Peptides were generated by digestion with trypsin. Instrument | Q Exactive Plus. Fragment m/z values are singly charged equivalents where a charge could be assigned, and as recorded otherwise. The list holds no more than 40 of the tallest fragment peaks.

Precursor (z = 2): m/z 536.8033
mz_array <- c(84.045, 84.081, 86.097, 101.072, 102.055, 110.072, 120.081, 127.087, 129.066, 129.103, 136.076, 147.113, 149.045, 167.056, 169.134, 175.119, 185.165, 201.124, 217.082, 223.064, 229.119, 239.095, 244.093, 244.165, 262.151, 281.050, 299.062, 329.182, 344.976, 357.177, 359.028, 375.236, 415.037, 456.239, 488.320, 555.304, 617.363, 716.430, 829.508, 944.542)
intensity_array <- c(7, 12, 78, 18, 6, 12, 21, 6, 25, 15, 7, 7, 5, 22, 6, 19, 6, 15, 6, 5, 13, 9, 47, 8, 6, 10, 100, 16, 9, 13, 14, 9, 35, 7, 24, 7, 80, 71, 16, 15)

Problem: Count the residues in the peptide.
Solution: 10 residues.

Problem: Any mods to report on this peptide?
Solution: Negative.

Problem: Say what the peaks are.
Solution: y1 175.119, y3 375.236, y4 488.320, y5 617.363, y6 716.430, y7 829.508, y8 944.542, b2 129.066, b3 244.093, b4 357.177, a2 101.072, a4 329.182, int(TV) 201.124, int(DL) 229.119, immonium E-H2O 84.045, immonium L/I 86.097, immonium E 102.055

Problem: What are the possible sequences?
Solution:
#1 GADLVELTVR	firm, 99%

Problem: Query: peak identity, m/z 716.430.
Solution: m/z 716.430 is identified as y6, representing the last 6 residues (VELTVR), charge 1+.

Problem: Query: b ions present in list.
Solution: b2, b3 and b4.

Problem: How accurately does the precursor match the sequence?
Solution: Expected m/z 536.8035; deviation -0.4 ppm.